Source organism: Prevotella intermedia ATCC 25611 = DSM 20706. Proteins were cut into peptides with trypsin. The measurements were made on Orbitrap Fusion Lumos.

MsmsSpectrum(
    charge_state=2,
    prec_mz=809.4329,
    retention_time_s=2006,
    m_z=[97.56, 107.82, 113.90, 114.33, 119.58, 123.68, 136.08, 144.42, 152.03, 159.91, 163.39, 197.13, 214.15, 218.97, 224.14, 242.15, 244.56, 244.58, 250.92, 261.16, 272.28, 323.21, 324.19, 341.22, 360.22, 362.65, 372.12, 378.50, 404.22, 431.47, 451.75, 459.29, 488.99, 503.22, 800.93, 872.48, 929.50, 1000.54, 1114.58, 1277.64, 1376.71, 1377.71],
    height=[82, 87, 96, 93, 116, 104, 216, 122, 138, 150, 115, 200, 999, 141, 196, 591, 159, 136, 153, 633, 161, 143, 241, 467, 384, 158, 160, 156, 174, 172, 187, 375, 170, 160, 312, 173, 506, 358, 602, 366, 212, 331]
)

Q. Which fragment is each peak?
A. {"immonium Y": 136.08, "a2": 214.15, "b2-18": 224.14, "b2": 242.15, "y2": 261.16, "b3-18": 323.21, "b3-17": 324.19, "b3": 341.22, "y3": 360.22, "y4": 459.29, "y9": 872.48, "y10": 929.50, "y11": 1000.54, "y12": 1114.58, "y13": 1277.64, "y14": 1376.71, "y14 iso1": 1377.71}

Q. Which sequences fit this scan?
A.
#1 QIVYNAGGEGAVVVNK (99%)

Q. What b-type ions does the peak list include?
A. b2 and b3.

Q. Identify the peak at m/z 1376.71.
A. The signal at m/z 1376.71 is annotated y14: the last 14 residues (VYNAGGEGAVVVNK), charge 1+.

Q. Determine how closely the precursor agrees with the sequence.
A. With a calculated m/z of 809.4334, the error comes to -0.6 ppm.